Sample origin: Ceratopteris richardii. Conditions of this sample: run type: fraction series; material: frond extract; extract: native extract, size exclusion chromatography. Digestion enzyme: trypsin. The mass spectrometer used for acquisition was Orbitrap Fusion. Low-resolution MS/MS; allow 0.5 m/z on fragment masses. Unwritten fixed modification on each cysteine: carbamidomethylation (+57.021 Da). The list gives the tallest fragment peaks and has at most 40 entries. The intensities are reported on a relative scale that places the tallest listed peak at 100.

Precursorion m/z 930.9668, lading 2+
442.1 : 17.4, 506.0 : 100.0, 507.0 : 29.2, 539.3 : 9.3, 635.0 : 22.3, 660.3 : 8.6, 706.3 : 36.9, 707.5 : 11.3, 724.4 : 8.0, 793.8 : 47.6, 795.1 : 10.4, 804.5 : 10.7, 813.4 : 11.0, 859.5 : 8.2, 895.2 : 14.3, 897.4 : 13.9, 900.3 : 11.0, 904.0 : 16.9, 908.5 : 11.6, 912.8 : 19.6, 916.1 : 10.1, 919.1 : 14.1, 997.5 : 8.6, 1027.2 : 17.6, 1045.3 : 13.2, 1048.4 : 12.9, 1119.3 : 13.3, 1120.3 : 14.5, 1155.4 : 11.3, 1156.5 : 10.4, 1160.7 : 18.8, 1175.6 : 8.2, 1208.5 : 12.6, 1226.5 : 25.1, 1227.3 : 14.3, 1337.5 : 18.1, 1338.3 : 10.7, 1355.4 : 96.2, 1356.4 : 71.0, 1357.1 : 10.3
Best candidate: LVEAVTEAITQAEPDM(ox)K (confidence 0.90)
PTMs: oxidation on M16
Formula: C79H133N19O30S
Monoisotopic mass: 1859.9186 Da
Bonds covered: 6 of 16
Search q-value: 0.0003
Taxon: Ceratopteris richardii
Observed mass: 1859.919 Da
Fragment assignments:
ion	m/z
y4	506.0
b13	1355.4
b13 isotope	1356.4
y6	706.3
y4 isotope	507.0
b12	1226.5
y5	635.0
b13-H2O	1337.5
b10	1027.2
b12 isotope	1227.3
y10	1119.3
y9	1048.4
b12-H2O	1208.5
b11	1155.4
y6 isotope	707.5
b8	813.4
b11 isotope	1156.5